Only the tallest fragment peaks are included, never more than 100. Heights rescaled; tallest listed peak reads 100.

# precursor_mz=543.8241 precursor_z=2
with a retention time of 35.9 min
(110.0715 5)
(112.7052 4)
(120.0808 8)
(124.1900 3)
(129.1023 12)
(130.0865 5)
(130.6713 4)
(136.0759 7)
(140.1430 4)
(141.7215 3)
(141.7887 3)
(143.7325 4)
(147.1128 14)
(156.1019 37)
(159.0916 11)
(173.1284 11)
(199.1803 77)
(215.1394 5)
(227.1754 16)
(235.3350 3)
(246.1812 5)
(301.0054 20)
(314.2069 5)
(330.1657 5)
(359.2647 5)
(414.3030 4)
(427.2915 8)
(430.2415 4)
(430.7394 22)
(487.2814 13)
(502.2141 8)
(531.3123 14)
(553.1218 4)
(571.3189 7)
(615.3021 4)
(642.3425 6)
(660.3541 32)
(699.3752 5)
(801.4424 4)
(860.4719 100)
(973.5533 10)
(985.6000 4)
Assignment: LIK[Lactyl]EGDIVK (0.90)
Modified residues: lactylation on K3; Theoretical neutral mass: 1085.6332 Da; Share of listed intensity explained: 68%; Bonds covered: 7 of 8; Precursor neutral mass: 1085.634 Da
Fragment assignments:
860.4719	y7
199.1803	a2
660.3541	y6
430.7394	y7^2
227.1754	b2
531.3123	y5
147.1128	y1
487.2814	y8^2
129.1023	y1-H2O
973.5533	y8
502.2141	internal-K[Lactyl]EGD
427.2915	b3
642.3425	y6-H2O
359.2647	y3
314.2069	internal-IK[Lactyl]
130.0865	y1-NH3
246.1812	y2
330.1657	internal-K[Lactyl]E

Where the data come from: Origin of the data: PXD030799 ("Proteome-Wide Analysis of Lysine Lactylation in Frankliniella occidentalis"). The sample derives from Frankliniella sp. BIOUG14947-G11. The sample: material: whole insect; extract: anti-lactyllysine immunoaffinity enrichment. Peptides were generated by digestion with trypsin. Recorded with HCD fragmentation (instrument: Q Exactive HF).